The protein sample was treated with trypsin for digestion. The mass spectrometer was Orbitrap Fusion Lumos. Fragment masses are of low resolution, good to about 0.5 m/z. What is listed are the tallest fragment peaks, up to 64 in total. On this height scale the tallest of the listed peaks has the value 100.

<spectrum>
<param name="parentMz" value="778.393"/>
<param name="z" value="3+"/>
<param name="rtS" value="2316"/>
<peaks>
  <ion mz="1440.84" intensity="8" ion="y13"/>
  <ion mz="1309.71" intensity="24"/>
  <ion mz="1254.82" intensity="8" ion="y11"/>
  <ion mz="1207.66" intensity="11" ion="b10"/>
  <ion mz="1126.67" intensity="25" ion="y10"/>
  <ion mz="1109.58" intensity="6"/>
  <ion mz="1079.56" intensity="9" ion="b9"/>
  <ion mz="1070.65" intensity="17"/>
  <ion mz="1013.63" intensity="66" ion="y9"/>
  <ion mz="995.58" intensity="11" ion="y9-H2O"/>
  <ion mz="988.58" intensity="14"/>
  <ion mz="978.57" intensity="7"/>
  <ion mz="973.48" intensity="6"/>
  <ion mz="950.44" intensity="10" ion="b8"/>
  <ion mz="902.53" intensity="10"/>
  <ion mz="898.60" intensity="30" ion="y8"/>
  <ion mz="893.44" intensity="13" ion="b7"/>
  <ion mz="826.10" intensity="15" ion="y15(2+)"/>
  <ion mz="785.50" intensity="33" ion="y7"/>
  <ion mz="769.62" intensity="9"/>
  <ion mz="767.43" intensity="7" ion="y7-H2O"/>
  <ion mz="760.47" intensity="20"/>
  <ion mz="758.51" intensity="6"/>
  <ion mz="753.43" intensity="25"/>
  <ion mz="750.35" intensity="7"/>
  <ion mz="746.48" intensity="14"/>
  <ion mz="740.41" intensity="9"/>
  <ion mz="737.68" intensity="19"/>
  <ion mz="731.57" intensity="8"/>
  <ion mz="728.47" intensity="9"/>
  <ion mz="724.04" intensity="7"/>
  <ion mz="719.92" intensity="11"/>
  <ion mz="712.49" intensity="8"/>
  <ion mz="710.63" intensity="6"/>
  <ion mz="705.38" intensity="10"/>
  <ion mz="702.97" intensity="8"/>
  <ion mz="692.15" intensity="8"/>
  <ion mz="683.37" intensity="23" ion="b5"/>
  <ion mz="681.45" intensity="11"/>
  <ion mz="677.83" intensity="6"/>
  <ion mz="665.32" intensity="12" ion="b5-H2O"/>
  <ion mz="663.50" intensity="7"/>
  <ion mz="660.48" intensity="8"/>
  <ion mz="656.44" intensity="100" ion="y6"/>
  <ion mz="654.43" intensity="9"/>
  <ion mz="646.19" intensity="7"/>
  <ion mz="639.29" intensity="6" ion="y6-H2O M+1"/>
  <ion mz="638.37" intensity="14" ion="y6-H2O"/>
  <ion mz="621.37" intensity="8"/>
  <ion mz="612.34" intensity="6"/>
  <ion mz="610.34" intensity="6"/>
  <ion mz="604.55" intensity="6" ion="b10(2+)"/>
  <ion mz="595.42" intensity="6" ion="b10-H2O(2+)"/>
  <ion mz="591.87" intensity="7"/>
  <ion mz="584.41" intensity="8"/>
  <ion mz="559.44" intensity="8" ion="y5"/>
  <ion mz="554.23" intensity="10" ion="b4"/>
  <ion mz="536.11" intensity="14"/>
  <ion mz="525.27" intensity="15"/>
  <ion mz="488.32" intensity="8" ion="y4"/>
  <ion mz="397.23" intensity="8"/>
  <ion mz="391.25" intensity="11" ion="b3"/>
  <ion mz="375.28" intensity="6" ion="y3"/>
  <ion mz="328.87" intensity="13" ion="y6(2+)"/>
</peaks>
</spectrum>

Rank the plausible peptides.
FDQYEPIGEQIDLEPALISR
Confidence: very high
Runners-up: n/a

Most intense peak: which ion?
That peak, m/z 656.44, is y6: the last 6 residues (PALISR), charge 1+.

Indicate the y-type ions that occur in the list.
y3, y4, y5, y6, y7, y8, y9, y10, y11, y13 and y15.

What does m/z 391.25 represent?
m/z 391.25 is assigned as b3, that is, the first 3 residues (FDQ), charge 1+.

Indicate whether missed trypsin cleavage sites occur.
Zero.